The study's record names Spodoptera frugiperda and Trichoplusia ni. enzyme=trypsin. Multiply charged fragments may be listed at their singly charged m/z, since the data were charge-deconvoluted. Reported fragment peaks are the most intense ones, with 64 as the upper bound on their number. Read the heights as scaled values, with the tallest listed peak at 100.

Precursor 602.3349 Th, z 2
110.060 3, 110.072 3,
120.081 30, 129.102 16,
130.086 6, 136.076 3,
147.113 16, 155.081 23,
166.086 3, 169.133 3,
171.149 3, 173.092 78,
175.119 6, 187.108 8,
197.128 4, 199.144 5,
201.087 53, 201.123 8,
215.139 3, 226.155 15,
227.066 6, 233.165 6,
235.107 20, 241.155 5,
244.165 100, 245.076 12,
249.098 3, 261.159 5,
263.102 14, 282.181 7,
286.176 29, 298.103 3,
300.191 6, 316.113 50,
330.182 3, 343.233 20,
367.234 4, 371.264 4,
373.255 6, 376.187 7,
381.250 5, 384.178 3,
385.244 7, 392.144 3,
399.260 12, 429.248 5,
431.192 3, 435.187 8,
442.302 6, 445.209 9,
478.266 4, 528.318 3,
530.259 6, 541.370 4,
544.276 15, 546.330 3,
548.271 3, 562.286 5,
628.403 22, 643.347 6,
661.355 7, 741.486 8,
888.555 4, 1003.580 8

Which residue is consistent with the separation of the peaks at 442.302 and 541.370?
The residue matching the gap of 99.068 is valine (V), residue mass 99.068.

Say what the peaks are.
| m/z | ion |
|---|---|
| 120.081 | Imm-F |
| 129.102 | y1-H2O |
| 130.086 | y1-NH3 |
| 147.113 | y1 |
| 169.133 | int VP-CO |
| 171.149 | int VV-CO |
| 173.092 | a2 |
| 187.108 | int SV |
| 197.128 | int VP |
| 199.144 | int VV |
| 201.087 | b2 |
| 201.123 | int LS |
| 226.155 | y2-H2O |
| 227.066 | int ED-H2O |
| 233.165 | int FL-CO |
| 235.107 | int DF-CO |
| 244.165 | y2 |
| 245.076 | int ED |
| 261.159 | int FL |
| 263.102 | int DF |
| 282.181 | int LSV-H2O |
| 286.176 | int SVV |
| 298.103 | b3-H2O |
| 300.191 | int LSV |
| 316.113 | b3 |
| 343.233 | y3 |
| 376.187 | int DFL |
| 385.244 | int SVVV |
| 392.144 | int EDF |
| 399.260 | int LSVV |
| 442.302 | y4 |
| 541.370 | y5 |
| 628.403 | y6 |
| 741.486 | y7 |
| 888.555 | y8 |
| 1003.580 | y9 |

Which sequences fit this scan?
AEDFLSVVVPK
Assignment confidence: almost certain, 99%

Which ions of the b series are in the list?
b2 and b3.